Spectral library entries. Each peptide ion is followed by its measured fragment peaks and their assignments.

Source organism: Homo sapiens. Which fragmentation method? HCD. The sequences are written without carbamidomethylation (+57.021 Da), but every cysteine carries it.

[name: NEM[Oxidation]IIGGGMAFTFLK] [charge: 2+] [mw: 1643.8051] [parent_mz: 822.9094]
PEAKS
1028.522, Intensität 100 y10
391.128, Intensität 83 b3
1141.607, Intensität 61 y11
993.470, Intensität 41
504.211, Intensität 33 b4
971.499, Intensität 22 y9
244.092, Intensität 20 b2
1254.687, Intensität 17 y12
508.315, Intensität 14 y4
373.118, Intensität 13 b3-H2O
233.132, Intensität 10 int. M[Oxidation]I-CO
726.417, Intensität 9 y6
655.385, Intensität 9 y5
476.217, Intensität 8 a4
407.265, Intensität 8 y3
374.101, Intensität 8 b3-NH3
983.486, Intensität 8
1069.628, Intensität 8
790.911, Intensität 7 parent-CH4SO++
327.130, Intensität 7 b3-CH4SO
914.486, Intensität 7 y8
559.263, Intensität 7
147.113, Intensität 7 y1
1094.599, Intensität 7
864.399, Intensität 7
751.322, Intensität 7
261.126, Intensität 6 int. M[Oxidation]I
968.592, Intensität 6
299.134, Intensität 6
249.123, Intensität 6 int. FT
1197.624, Intensität 6
219.112, Intensität 6 int. AF
226.082, Intensität 6 b2-H2O
832.436, Intensität 5
1310.707, Intensität 5
332.197, Intensität 5
372.160, Intensität 5
617.299, Intensität 5 b5
882.417, Intensität 4
857.455, Intensität 4 y7
$$$$
ID confidence: 99%

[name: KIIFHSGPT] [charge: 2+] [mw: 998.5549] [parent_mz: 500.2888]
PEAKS
129.104, Intensität 100
758.389, Intensität 59 y7
787.412, Intensität 50
773.348, Intensität 46
217.119, Intensität 41 y2
187.146, Intensität 34
199.182, Intensität 31
197.167, Intensität 30
272.174, Intensität 29
498.233, Intensität 29 y5
871.474, Intensität 23 y8
645.306, Intensität 22 y6
398.223, Intensität 18 int. IFH
490.722, Intensität 17
756.351, Intensität 16
110.073, Intensität 16 Imm-H
215.141, Intensität 15
716.378, Intensität 14
903.410, Intensität 14
492.279, Intensität 13
285.137, Intensität 13
658.321, Intensität 12
886.429, Intensität 12
491.784, Intensität 12 parent-NH3++
587.329, Intensität 11
343.212, Intensität 11
639.406, Intensität 11 b5
288.205, Intensität 11
542.276, Intensität 11
273.033, Intensität 10
175.120, Intensität 10
740.372, Intensität 10 y7-H2O
490.220, Intensität 10
242.189, Intensität 9 b2
485.254, Intensität 9 int. IFHS
511.310, Intensität 8 int. IIFH
225.100, Intensität 8
455.972, Intensität 8
598.339, Intensität 7
529.279, Intensität 7
$$$$
ID confidence: 99%